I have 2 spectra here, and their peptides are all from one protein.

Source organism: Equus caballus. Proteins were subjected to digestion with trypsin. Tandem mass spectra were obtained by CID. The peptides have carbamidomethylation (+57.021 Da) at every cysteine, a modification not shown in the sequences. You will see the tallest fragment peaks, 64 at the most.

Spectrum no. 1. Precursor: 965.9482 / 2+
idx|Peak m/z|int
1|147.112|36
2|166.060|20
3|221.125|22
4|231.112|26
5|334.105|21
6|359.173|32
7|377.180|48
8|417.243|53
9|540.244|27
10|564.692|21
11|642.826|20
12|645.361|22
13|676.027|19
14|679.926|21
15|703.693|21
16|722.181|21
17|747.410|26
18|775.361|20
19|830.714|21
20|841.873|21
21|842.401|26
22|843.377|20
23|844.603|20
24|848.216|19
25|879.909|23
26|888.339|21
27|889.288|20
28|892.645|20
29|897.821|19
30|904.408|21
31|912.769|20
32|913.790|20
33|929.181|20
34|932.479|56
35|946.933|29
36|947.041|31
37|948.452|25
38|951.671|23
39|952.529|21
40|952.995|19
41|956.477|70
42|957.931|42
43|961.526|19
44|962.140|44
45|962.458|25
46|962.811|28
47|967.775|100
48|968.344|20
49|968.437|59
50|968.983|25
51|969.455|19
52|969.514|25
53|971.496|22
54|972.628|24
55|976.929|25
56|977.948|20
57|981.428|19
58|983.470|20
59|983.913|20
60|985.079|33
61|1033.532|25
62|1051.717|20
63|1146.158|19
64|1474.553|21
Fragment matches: 147.112 y1+, 221.125 a2+, 231.112 b2-H2O+, 359.173 b3-H2O+, 377.180 b3+, 417.243 y4+, 540.244 b4+, 645.361 y6+, 841.873 y14++, 932.479 y8+, 1033.532 y9+
Interpretation: FTQYDENTWTEVNGVK
Confidence: 0.99

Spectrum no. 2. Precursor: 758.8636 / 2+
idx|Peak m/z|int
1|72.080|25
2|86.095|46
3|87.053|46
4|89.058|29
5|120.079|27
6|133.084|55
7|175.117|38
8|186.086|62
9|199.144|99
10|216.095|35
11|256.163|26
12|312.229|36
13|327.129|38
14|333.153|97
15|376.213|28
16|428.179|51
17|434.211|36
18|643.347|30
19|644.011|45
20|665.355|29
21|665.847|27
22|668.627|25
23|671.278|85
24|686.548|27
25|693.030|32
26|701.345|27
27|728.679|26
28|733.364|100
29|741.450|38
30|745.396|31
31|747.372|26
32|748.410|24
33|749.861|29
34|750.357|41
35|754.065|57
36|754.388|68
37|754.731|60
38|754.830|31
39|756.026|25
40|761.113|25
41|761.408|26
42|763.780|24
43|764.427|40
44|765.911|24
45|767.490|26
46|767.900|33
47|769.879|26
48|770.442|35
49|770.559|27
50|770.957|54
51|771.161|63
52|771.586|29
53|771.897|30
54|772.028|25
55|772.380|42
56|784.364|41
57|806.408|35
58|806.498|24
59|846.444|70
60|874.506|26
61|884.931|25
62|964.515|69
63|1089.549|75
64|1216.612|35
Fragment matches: 86.095 imm. L/I, 175.117 y1+, 327.129 b3+, 428.179 b4+, 434.211 y4+, 671.278 b6+, 701.345 y13++, 733.364 y7+, 749.861 p-H2O++, 750.357 p-NH3++, 784.364 b7+, 846.444 y8+, 1089.549 y10+
Interpretation: DPNTGWIGELGAMR
Confidence: 0.99

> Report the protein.
L-amino-acid oxidase (IL4I1, A0A5F5PJ15).

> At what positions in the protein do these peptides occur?
DPNTGWIGELGAMR (125-138), FTQYDENTWTEVNGVK (160-175).

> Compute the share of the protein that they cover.
Coverage = 30/581 residues = 5%.